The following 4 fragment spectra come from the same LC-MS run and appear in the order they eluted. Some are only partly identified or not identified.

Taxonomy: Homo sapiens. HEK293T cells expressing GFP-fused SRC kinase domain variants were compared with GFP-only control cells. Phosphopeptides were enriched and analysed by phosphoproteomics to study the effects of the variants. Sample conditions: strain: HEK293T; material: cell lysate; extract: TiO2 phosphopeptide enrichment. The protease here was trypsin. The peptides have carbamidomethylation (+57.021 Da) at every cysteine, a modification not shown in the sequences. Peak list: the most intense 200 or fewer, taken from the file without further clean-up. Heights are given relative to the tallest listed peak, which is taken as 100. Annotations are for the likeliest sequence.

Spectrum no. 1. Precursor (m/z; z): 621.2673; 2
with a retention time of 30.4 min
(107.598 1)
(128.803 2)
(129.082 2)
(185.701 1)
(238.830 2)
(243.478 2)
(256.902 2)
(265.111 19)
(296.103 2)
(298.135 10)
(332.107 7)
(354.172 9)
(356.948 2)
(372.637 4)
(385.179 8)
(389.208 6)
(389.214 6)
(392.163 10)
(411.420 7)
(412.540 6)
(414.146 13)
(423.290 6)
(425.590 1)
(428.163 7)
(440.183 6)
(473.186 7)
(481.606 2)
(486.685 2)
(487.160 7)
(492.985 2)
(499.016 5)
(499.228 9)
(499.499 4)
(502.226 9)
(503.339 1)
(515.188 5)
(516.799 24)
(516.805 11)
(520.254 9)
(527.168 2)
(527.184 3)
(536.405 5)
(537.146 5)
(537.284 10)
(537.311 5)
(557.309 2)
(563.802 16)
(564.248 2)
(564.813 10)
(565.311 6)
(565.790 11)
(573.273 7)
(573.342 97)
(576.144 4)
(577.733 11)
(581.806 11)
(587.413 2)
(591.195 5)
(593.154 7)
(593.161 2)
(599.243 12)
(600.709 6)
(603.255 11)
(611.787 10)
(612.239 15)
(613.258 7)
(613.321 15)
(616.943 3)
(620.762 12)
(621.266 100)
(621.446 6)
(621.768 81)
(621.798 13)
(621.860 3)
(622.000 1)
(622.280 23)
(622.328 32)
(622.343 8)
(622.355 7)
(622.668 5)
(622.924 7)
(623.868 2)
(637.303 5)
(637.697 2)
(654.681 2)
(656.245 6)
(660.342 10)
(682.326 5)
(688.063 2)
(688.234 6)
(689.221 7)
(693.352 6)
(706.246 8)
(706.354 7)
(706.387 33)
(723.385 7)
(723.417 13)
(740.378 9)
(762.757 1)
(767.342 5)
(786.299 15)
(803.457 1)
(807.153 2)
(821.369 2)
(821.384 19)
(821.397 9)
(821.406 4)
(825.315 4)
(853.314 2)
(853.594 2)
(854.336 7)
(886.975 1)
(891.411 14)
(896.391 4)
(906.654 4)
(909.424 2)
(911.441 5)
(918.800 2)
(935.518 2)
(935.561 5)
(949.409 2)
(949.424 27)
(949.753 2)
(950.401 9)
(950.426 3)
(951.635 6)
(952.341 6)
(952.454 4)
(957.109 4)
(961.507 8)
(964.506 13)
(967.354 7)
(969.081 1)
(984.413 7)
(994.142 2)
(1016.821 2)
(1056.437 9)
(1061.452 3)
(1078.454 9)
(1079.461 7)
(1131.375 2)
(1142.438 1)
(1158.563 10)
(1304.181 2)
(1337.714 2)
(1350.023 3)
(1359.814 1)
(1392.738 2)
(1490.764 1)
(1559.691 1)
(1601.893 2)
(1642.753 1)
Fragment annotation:
y3 +NQK	389.21
y6 +GIF	706.39
y7 +Y[Phospho]	949.42
y8 +E	1078.45
b4	593.16
b5 +I	706.25
b6 +F	853.31
b7 +N	967.35
b5-H2O	688.23
a6	825.32
precursor(2+)	621.27
precursor(2+) isotope	621.77
y7 isotope	950.43
y8 isotope	1079.46
Proposed sequence: YEY[Phospho]GIFNQK
ID confidence: very likely, 85%
Runners-up: -
Modified residues: phosphorylation on Y3 | Bond coverage: 7 of 8

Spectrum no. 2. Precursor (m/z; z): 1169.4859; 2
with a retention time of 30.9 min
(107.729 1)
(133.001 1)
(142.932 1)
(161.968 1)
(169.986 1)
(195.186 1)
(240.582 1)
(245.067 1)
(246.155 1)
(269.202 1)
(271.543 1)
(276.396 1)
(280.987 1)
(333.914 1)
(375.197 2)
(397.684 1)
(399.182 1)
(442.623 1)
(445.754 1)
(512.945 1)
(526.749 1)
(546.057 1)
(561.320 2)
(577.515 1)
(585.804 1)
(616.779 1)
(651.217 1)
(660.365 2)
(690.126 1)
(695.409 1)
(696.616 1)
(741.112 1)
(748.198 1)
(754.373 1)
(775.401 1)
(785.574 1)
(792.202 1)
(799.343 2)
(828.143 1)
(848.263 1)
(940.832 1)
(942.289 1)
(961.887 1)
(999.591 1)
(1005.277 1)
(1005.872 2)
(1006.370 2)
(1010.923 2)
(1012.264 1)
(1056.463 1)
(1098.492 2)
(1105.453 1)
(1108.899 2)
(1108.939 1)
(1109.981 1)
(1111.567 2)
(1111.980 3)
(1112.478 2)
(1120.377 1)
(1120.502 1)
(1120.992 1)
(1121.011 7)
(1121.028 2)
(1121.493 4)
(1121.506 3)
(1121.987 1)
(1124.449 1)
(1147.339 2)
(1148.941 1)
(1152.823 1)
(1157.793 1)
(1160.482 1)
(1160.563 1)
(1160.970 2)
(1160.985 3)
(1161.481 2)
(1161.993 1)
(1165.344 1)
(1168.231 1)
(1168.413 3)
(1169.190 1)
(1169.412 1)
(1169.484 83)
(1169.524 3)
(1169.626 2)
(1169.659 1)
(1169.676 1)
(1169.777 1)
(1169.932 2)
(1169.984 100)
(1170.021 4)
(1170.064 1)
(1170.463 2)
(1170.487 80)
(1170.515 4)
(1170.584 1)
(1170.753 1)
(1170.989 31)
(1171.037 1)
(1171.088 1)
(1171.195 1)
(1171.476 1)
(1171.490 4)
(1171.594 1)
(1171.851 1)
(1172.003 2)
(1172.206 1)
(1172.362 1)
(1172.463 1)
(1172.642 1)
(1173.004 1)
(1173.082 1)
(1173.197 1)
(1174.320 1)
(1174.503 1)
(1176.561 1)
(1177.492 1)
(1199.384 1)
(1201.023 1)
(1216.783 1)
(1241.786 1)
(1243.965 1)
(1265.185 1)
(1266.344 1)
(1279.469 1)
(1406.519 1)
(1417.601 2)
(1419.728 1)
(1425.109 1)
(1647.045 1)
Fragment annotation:
y2 +AR	246.16
y3 +E	375.20
y6 +TAL	660.37
y7 +D	775.40
y9 +SY[Phospho]	1105.45
y12 +PNT	1417.60
y17(2+)	1010.92
y19(2+) +TT	1111.98
b7	754.37
b4-H2O	399.18
precursor-H3PO4(2+)	1120.50
precursor-H2O(2+)	1160.48
precursor-NH3(2+)	1160.97
precursor(2+)	1169.48
y19(2+) isotope	1112.48
precursor-NH3(2+) isotope	1161.48
precursor-NH3(2+) 2nd isotope	1161.99
Proposed sequence: DTTVISHS[Phospho]PNTSY[Phospho]DTALEAR
ID confidence: very likely, 85%
Runners-up: -
Modified residues: phosphorylation on S8 and phosphorylation on Y13 | Bond coverage: 9 of 19

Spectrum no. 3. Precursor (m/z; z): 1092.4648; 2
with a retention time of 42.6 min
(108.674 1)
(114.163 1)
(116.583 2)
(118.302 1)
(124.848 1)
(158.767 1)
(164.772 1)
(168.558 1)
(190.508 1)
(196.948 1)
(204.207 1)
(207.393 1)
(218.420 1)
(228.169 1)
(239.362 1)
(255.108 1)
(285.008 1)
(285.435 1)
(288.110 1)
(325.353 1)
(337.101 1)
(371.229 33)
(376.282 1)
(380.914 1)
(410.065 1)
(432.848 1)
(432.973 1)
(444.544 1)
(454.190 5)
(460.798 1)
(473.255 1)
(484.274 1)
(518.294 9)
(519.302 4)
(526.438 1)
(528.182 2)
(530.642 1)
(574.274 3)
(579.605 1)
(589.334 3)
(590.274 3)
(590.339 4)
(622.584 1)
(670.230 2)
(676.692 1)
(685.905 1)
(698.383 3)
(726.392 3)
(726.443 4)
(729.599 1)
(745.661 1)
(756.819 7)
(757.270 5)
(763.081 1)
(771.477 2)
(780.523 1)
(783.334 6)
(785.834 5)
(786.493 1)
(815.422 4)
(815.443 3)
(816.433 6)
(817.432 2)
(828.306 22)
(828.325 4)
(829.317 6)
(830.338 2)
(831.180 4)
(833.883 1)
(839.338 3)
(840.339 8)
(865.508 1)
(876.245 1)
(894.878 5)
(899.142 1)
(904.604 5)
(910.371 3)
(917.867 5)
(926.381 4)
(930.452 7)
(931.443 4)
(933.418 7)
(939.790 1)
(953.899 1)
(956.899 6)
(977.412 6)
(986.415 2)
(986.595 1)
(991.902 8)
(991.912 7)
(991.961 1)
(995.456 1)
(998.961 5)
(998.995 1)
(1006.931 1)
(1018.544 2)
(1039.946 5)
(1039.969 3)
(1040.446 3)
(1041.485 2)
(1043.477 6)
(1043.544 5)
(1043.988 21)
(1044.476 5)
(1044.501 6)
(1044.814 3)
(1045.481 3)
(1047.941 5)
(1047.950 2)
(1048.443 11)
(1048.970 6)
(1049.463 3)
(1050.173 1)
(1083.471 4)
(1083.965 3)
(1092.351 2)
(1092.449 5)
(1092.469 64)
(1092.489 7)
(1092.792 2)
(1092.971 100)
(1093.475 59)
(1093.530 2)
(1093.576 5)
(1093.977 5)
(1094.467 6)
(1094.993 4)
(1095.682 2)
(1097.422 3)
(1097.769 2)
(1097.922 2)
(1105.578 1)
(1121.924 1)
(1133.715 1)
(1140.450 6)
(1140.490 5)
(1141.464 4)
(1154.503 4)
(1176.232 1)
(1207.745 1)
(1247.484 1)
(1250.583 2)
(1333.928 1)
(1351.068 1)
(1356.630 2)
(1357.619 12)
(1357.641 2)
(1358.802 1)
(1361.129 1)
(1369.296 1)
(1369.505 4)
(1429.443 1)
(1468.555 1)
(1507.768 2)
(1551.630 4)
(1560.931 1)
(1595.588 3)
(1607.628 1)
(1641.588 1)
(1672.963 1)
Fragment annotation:
y4	371.23
y5 +F	518.29
y6 +A	589.33
y8 +PE	815.42
y9 +D	930.45
y13	1356.63
b6	590.27
b7 +S[Phospho]	757.27
b8 +A	828.31
b13	1369.51
b15 +PE	1595.59
b20(2+)	1047.95
b11-H3PO4	1041.49
b20-H3PO4(2+)	998.96
precursor-H3PO4(2+)	1043.48
precursor-H2O(2+)	1083.47
precursor(2+)	1092.47
y5 isotope	519.30
precursor-H2O(2+) isotope	1083.97
precursor(2+) isotope	1092.97
precursor(2+) 2nd isotope	1093.48
precursor(2+) 3rd isotope	1093.98
y13 isotope	1357.64
Proposed sequence: TDKSSAS[Phospho]APDVDDPEAFPALA
ID confidence: likely, 75%
Runners-up: TDKS[Phospho]SASAPDVDDPEAFPALA [long shot, 5%]
The doubt is over which residue is modified.

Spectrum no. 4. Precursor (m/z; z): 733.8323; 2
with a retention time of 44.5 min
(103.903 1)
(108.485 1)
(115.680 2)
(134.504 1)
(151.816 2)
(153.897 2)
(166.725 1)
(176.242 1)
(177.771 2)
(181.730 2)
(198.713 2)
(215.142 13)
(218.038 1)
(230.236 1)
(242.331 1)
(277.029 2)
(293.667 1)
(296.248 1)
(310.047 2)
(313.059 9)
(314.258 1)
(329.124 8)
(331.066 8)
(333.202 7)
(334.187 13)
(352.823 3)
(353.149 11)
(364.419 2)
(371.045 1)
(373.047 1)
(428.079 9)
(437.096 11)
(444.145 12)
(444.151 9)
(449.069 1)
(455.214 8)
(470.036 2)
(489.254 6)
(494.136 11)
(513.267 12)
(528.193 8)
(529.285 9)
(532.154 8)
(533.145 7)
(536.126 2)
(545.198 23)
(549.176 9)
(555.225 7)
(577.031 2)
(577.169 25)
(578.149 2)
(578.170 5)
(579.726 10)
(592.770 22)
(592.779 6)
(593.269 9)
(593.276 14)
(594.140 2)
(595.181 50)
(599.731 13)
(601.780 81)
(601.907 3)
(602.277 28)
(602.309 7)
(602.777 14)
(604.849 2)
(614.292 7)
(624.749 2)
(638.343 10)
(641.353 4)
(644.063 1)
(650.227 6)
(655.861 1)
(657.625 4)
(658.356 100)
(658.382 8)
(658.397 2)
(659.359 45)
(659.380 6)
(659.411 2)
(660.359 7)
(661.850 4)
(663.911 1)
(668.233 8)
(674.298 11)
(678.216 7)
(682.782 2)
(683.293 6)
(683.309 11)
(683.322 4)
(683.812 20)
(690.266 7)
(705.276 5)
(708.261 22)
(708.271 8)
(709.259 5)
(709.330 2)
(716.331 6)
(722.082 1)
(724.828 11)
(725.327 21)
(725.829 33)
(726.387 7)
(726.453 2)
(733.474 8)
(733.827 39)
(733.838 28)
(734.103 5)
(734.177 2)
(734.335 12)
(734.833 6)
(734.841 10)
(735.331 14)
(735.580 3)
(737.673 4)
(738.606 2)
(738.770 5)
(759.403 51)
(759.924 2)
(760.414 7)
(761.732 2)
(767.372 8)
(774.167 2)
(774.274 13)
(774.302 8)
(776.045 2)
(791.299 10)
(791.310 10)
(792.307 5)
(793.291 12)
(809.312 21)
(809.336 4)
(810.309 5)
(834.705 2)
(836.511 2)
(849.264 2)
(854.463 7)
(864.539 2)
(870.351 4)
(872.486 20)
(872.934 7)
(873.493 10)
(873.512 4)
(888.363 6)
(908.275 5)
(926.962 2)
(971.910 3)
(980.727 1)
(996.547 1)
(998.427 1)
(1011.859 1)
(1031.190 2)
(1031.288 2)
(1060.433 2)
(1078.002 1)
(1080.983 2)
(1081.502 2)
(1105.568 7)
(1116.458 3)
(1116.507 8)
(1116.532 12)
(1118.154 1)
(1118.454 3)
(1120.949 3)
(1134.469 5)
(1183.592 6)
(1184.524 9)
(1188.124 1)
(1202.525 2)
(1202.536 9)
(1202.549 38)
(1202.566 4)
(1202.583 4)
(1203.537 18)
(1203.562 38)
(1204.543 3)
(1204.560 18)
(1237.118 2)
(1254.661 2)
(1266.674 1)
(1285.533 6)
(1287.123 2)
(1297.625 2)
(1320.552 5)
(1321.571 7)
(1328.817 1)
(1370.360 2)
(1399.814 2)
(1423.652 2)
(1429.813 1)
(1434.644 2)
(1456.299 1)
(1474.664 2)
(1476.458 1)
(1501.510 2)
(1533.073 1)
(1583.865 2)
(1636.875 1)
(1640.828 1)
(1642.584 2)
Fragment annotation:
y5	658.36
y6 +T	759.40
y7 +L	872.49
y9 +SY[Phospho]	1202.55
y9(2+)	601.78
y10(2+) +Y	683.31
b4	595.18
b5 +L	708.26
b6 +T	809.31
b9 +PDL	1134.47
b10 +W	1320.55
y9-H2O(2+)	592.77
y10-H2O(2+)	674.30
b4-H2O	577.17
b6-H2O	791.30
b9-H2O	1116.46
precursor-H2O(2+)	724.83
precursor-NH3(2+)	725.33
precursor(2+)	733.84
internal SY[Phospho]-H2O	313.06
internal SY[Phospho]	331.07
internal SY[Phospho]L	444.15
internal SY[Phospho]LT	545.20
internal Y[Phospho]LTP	555.23
b4-H2O isotope	578.17
y9-H2O(2+) isotope	593.27
y9-H2O(2+) isotope	593.28
y9(2+) isotope	602.28
y9(2+) 2nd isotope	602.78
y5 isotope	659.36
y5 2nd isotope	660.36
b5 isotope	709.26
precursor-NH3(2+) isotope	725.83
precursor(2+) isotope	734.34
precursor(2+) 2nd isotope	734.83
precursor(2+) 2nd isotope	734.84
b6-H2O isotope	792.31
b6 isotope	810.31
y7 isotope	873.49
Proposed sequence: TYSY[Phospho]LTPDLWK
ID confidence: near certain, 99%
Runners-up: -
Modified residues: phosphorylation on Y4 | Bond coverage: 7 of 10